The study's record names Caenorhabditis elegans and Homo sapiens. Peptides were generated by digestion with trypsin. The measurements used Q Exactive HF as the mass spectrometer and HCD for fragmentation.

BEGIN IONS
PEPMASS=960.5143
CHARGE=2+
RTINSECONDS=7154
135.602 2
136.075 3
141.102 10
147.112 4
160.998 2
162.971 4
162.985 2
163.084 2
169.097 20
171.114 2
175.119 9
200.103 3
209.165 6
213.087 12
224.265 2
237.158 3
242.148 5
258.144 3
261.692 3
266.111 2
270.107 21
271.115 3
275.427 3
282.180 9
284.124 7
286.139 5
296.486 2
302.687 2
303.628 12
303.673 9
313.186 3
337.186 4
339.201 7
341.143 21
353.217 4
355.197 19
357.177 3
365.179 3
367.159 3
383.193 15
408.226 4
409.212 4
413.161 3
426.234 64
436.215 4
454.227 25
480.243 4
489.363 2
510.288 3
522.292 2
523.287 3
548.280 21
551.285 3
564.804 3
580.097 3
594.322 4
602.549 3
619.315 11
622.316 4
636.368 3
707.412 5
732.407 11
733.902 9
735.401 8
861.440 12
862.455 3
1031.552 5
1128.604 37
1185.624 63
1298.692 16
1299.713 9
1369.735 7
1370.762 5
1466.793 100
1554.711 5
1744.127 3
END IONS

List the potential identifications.
APDGLPALGPGLELAPFER
ID confidence: 0.99

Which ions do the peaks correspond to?
a2+ at 141.10, b2+ at 169.10, internal GL at 171.11, y1+ at 175.12, internal PD at 213.09, internal ALG at 242.15, b3-H2O+ at 266.11, internal PDG at 270.11, internal LPA at 282.18, b3+ at 284.12, internal DGL at 286.14, internal GLPA at 339.20, b4+ at 341.14, internal PDGL at 383.19, a5+ at 426.23, b5-H2O+ at 436.22, b5+ at 454.23, internal PDGLP at 480.24, internal PGLEL at 510.29, a6+ at 523.29, y4+ at 548.28, b6+ at 551.29, y10++ at 564.80, a7+ at 594.32, y5+ at 619.32, b7+ at 622.32, y6+ at 732.41, y14++ at 733.90, b8+ at 735.40, y7+ at 861.44, y9+ at 1031.55, y10+ at 1128.60, y11+ at 1185.62, y12+ at 1298.69, y13+ at 1369.74, y14+ at 1466.79

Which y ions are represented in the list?
y1, y4, y5, y6, y7, y9, y10, y11, y12, y13 and y14.

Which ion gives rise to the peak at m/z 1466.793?
m/z 1466.793 corresponds to y14+, i.e. the last 14 residues (PALGPGLELAPFER), charge 1+.